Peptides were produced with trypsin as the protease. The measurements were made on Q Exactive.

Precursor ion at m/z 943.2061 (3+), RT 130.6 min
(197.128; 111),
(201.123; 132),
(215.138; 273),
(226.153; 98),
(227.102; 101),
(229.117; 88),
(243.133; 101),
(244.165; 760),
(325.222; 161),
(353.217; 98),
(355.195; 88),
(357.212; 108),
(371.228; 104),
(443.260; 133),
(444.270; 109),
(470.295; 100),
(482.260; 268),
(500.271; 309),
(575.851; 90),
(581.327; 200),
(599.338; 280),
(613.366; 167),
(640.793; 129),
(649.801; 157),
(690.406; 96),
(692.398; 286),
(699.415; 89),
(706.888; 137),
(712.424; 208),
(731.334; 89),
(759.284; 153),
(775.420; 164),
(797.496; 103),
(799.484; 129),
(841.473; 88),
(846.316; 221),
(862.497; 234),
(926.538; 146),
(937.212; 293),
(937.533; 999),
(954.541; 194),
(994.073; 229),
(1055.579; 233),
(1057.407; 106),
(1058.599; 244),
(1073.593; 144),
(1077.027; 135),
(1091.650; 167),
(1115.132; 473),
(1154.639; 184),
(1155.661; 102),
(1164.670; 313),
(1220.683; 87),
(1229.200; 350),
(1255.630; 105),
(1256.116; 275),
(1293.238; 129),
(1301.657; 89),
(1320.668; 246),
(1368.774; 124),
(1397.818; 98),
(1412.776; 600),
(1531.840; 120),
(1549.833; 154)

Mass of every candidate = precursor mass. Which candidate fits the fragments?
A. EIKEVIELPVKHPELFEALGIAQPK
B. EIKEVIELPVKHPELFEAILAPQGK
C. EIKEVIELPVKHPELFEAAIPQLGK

A, namely EIKEVIELPVKHPELFEALGIAQPK.

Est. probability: 0.99
Peak assignments: 937.533 (y17++) | 244.165 (y2) | 1412.776 (y13) | 1115.132 (y20++) | 1229.200 (y22++) | 1164.670 (y21++) | 500.271 (b4) | 599.338 (b5) | 215.138 (a2) | 482.260 (b4-H2O) | 1058.599 (y19++) | 862.497 (y23+++) | 1055.579 (y10-H2O) | 994.073 (y18++) | 712.424 (b6) | 581.327 (b5-H2O) | 954.541 (b8) | 613.366 (y6) | 775.420 (y14++) | 325.222 (int PVK) | 1549.833 (y14) | 926.538 (y9) | 1073.593 (y10) | 706.888 (y13++) | 443.260 (y4) | 201.123 (int EV-CO) | 1293.238 (y23++) | 1531.840 (y14-H2O) | 197.128 (int PV) | 357.212 (int KEV) | 371.228 (b3) | 797.496 (y8) | 1155.661 (y21-H2O++) | 227.102 (int PE) | 243.133 (b2) | 470.295 (int IKEV) | 226.153 (y2-H2O) | 353.217 (b3-H2O) | 1397.818 (b12-H2O) | 699.415 (b12-H2O++) | 841.473 (b7) | 229.117 (int EV) | 355.195 (y3-NH3) | 1220.683 (y22-NH3++)